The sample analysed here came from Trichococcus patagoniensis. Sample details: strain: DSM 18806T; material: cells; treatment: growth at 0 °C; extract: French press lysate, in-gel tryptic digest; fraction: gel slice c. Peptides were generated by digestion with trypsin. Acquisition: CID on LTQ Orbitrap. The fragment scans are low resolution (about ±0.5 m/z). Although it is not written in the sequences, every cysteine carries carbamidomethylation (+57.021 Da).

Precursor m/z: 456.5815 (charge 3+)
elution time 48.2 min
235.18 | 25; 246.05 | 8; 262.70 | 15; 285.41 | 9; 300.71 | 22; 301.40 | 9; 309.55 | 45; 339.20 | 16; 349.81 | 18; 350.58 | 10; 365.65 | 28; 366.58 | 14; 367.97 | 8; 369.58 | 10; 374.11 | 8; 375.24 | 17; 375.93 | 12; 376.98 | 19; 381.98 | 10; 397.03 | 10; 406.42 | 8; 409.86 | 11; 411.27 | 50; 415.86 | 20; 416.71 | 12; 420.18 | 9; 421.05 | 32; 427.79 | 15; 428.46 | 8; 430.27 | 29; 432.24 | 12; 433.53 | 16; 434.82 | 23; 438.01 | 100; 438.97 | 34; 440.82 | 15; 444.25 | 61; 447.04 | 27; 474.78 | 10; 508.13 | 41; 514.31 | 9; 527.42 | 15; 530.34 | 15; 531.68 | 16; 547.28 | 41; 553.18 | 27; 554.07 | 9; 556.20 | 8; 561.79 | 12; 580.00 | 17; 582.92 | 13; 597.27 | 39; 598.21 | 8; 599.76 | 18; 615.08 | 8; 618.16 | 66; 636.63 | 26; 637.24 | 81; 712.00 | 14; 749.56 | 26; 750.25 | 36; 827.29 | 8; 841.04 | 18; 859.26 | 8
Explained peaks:
309.55 → y6(2+)
375.93 → b7(2+)
411.27 → b8(2+)
430.27 → y9(2+)
432.24 → y4
547.28 → y5
553.18 → y11(2+)
618.16 → y6
637.24 → b6
750.25 → b7
859.26 → y9
Proposed peptides: {"DFFVAGLADTLAK": "99%"}
Modified residues: none; Elemental formula: C64H98N14O19; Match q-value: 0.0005; Protein match: Putative oxidoreductase (C8U37_105106, A0A2T5IN10); Location: 167-179; Protein's organism: Trichococcus patagoniensis; Precursor neutral mass: 1366.723 Da; Stretches of unproven order: D1-F2, F3-V4, A5-G6, T10-K13